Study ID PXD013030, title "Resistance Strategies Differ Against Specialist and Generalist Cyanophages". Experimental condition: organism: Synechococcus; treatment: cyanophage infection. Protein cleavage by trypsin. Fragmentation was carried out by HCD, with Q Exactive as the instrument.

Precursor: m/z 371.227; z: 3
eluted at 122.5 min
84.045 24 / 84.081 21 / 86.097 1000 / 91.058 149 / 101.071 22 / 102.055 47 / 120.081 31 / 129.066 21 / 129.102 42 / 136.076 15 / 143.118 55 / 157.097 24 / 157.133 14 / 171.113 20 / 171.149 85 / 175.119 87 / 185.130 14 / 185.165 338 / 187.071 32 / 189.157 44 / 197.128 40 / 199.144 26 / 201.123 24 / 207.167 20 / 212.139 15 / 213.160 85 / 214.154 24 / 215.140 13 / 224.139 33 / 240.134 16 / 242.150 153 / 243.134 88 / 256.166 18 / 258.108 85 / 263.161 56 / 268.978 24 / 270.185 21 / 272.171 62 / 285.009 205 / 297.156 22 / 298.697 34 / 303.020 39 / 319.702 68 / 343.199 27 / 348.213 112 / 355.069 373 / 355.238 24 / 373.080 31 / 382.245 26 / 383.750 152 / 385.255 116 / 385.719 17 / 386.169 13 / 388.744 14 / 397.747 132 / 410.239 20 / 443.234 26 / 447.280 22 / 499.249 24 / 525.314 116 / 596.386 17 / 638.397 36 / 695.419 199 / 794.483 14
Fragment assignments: y1 at 175.119 | y2 at 272.171 | y3 at 385.255 | b1 at 171.113 | b2 at 270.185 | a1 at 143.118 | int. VVG at 256.166 | imm L/I at 86.097
Top hit: [Carbamidomethyl]-LVVGLGMLPR - 0.30; or LVVGLGM[Carbamidomethyl]LPR - 0.10
Localization is not certain.
Precursor neutral mass: 1110.659 Da